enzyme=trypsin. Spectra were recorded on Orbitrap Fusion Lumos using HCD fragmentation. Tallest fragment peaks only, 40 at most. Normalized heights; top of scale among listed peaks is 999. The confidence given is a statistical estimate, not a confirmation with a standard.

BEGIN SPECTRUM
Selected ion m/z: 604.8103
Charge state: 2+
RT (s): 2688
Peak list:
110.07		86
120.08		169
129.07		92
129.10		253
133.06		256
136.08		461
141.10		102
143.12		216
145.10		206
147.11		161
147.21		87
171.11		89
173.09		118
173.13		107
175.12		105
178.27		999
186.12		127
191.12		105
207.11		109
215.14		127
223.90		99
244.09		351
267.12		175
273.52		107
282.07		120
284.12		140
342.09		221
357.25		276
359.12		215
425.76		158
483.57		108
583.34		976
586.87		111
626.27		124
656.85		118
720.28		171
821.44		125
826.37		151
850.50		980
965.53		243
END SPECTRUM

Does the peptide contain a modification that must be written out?
Nope.

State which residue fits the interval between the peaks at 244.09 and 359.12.
Measured gap 115.03 versus residue mass 115.03: a match to aspartate (D).

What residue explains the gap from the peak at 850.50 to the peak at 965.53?
They sit 115.03 apart, and that matches aspartate (D) (residue mass 115.03).

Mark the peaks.
y1-H2O at 129.10; internal AV-CO at 143.12; y1 at 147.11; internal AV at 171.11; b2 at 244.09; internal DPA at 284.12; b3-NH3 at 342.09; y3 at 357.25; b3 at 359.12; y8++ at 425.76; y5 at 583.34; b6 at 626.27; y8 at 850.50; y9 at 965.53

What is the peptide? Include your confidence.
DQDPAVPEPLK
Probability correct: 99%

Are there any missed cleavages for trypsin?
No missed sites.

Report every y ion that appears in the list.
y1, y3, y5, y8 and y9.